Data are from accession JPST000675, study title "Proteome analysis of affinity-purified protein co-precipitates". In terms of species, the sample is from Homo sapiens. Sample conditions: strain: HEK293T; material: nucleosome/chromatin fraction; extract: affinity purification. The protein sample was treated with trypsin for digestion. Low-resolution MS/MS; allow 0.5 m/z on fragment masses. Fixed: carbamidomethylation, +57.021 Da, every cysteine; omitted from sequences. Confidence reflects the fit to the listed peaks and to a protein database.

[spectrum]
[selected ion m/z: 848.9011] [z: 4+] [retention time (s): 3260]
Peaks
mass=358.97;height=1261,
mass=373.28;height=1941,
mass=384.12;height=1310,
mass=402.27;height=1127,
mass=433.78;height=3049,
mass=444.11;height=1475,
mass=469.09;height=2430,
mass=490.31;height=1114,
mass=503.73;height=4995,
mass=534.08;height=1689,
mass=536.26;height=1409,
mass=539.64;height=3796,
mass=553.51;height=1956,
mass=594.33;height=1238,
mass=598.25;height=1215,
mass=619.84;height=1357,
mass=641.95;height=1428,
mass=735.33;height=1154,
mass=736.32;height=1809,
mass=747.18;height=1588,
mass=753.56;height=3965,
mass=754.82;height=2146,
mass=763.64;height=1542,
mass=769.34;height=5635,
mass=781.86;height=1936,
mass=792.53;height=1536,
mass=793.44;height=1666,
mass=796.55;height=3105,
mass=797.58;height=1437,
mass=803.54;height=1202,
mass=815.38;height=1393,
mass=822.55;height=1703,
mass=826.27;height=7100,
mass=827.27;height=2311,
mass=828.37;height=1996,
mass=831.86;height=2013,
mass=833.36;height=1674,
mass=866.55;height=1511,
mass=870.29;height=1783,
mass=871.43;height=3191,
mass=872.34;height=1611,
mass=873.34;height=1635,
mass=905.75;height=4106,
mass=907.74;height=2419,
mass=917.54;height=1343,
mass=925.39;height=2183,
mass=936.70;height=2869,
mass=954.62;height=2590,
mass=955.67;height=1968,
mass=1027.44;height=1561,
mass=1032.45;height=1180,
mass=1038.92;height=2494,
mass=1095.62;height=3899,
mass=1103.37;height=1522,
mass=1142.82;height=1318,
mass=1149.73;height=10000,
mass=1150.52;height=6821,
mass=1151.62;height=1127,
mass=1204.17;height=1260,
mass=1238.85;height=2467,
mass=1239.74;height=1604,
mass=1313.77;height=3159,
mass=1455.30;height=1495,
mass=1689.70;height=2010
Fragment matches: 373.28 y3 +PEK, 444.11 y4 +A, 769.34 y7 +PPM, 826.27 y8 +G, 954.62 y9 +Q, 792.53 y15^2, 936.70 y18^2 +GAC, 1149.73 y22^2, 753.56 b7, 866.55 b8 +L, 433.78 b8^2, 1095.62 b11 +ASA, 905.75 b18^2, 735.33 b7-H2O, 736.32 b7-NH3, 827.27 y8 iso1, 955.67 y9 iso1
Peptide call: RVESPALLASAPEAEGACPSCEGVQGPPMAPEK, 0.90
Modifications: only the fixed ones; Formula: C142H230N40O50S3; Calculated monoisotopic mass: 3391.5847 Da; Intensity explained: 38%; Backbone bonds with an ion: 10 of 32; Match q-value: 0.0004; Protein match: ATP-dependent DNA helicase Q5 (RECQL5, O94762); Location: 771-803; Species: Homo sapiens; Measured neutral mass: 3391.575 Da; Residues whose order the peaks leave open: R1-L7, A9-A11, P12-E15, G16-C18, P19-V24, P27-M29, P31-K33